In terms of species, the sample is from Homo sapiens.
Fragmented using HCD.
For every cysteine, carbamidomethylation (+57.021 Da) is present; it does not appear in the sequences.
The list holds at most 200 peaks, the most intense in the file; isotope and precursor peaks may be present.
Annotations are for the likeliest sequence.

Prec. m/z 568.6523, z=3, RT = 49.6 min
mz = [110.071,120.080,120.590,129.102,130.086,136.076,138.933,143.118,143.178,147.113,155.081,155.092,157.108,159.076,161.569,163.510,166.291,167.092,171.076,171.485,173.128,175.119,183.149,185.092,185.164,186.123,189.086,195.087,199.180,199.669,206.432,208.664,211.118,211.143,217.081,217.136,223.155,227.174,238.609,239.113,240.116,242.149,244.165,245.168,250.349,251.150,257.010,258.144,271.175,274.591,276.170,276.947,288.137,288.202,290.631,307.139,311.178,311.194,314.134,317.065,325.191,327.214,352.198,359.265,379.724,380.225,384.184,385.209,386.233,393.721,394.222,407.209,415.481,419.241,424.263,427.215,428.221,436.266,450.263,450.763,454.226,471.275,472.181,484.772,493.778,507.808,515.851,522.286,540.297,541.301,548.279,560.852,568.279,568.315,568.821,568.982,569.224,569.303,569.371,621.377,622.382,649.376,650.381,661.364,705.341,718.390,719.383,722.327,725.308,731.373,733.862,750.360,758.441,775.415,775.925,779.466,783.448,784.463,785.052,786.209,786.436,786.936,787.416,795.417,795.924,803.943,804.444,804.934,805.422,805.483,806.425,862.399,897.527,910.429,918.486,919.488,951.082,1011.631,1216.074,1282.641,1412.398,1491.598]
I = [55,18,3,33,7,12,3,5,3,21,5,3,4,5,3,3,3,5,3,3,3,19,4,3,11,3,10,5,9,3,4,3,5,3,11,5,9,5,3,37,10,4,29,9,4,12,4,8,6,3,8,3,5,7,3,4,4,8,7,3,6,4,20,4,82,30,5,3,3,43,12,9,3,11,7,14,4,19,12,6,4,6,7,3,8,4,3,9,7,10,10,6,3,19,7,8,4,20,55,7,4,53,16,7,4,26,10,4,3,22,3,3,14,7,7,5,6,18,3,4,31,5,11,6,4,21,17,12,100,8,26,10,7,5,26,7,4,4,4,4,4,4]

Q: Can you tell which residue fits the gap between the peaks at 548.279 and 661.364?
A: The step is 113.085; leucine or isoleucine (L/I) has residue mass 113.084 and matches it.

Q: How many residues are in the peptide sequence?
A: Peptide length = 15 residues.

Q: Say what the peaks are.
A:
- imm(H), 110.07
- b2, 155.08
- y1-H2O, 157.11
- y1, 175.12
- int(LSG), 258.14
- y2-NH3, 271.18
- y2, 288.20
- b6++, 325.19
- int(GLR), 327.21
- b7-NH3++, 385.21
- b7++, 393.72
- b7++ isotope, 394.22
- y3, 419.24
- b4, 424.26
- b8++, 450.26
- b8++ isotope, 450.76
- b9-H2O++, 484.77
- b9++, 493.78
- b10++, 522.29
- y4, 548.28
- a6, 621.38
- a6 isotope, 622.38
- b6, 649.38
- b6 isotope, 650.38
- y5, 661.36
- y6, 718.39
- a7, 758.44
- b7, 786.44
- y7-H2O, 787.42
- y14++, 803.94
- y14++ isotope, 804.44
- y7, 805.42
- y7 isotope, 806.43

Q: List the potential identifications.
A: PGLRPQHLSGLEMIR (confidence 99%)

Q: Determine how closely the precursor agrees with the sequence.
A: The calculated m/z comes out at 568.6506, for an error of +2.9 ppm.

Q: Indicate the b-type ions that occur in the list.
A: b2, b4, b6, b7, b8, b9 and b10.

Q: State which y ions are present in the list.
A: y1, y2, y3, y4, y5, y6, y7 and y14.

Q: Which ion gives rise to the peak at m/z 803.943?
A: Identity of m/z 803.943: y14++ - the last 14 residues (GLRPQHLSGLEMIR), charge 2+.